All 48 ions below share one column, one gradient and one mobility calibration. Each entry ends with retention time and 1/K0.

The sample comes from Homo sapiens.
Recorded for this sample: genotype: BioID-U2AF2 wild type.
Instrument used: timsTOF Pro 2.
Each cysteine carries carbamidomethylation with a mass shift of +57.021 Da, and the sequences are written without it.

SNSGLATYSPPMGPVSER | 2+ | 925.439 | 61.5 min | 1.127
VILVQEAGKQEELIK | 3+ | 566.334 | 58.9 min | 0.925
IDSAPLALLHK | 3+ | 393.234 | 60.8 min | 0.769
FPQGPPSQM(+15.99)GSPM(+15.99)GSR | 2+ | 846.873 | 38.2 min | 1.069
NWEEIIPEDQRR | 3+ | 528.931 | 58.4 min | 0.847
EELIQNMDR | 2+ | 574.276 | 47.4 min | 0.917
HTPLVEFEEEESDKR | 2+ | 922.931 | 48.2 min | 1.192
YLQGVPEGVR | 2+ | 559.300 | 49.3 min | 0.909
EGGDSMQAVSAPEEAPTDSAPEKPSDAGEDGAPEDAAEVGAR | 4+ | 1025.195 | 59.1 min | 1.100
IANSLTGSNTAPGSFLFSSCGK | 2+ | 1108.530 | 77.9 min | 1.236
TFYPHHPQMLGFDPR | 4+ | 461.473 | 57.7 min | 0.804
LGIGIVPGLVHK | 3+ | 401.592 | 68.6 min | 0.793
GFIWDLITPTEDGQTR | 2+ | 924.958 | 94.1 min | 1.097
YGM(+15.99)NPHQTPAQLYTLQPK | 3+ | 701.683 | 53.7 min | 0.928
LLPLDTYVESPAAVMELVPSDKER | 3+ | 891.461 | 96.8 min | 1.027
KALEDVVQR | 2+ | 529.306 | 33.8 min | 0.891
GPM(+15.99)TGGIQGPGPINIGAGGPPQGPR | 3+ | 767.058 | 65.1 min | 0.944
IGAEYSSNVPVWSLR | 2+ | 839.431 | 74.8 min | 1.078
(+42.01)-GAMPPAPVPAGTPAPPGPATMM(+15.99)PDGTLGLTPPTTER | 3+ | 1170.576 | 79.9 min | 1.117
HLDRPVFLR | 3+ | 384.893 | 43.3 min | 0.798
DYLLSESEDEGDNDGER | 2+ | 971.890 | 56.4 min | 1.129
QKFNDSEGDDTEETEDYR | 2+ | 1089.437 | 35.8 min | 1.170
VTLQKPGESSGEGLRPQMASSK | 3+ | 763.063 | 42.3 min | 1.005
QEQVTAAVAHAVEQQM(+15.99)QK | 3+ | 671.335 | 55.0 min | 0.996
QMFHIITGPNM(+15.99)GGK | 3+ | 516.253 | 53.9 min | 0.836
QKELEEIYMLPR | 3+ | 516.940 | 64.2 min | 0.878
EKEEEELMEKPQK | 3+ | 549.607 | 29.1 min | 0.846
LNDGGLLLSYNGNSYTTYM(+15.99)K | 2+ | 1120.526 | 73.5 min | 1.240
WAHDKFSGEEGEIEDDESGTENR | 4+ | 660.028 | 46.8 min | 0.941
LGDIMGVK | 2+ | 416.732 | 51.9 min | 0.797
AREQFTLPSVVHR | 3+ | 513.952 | 53.2 min | 0.859
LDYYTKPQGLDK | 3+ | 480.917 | 44.4 min | 0.790
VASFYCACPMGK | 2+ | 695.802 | 54.9 min | 1.004
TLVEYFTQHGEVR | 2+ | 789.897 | 61.9 min | 1.090
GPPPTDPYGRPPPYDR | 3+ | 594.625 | 44.9 min | 0.874
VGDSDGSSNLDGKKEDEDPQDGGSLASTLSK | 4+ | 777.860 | 50.1 min | 0.952
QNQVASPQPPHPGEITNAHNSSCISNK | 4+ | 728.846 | 42.3 min | 0.958
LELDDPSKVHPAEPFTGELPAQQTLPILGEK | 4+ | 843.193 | 86.2 min | 0.952
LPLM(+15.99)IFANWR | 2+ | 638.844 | 88.8 min | 0.954
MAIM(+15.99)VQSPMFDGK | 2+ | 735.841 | 69.1 min | 1.023
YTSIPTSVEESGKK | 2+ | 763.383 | 38.1 min | 1.058
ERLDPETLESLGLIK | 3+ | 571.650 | 80.2 min | 0.893
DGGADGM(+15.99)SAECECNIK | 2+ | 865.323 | 32.5 min | 1.060
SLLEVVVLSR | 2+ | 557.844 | 80.3 min | 0.932
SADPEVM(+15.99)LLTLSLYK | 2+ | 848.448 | 90.3 min | 1.091
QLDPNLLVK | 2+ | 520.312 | 60.5 min | 0.925
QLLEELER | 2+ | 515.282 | 58.6 min | 0.918
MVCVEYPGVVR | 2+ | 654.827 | 61.0 min | 0.963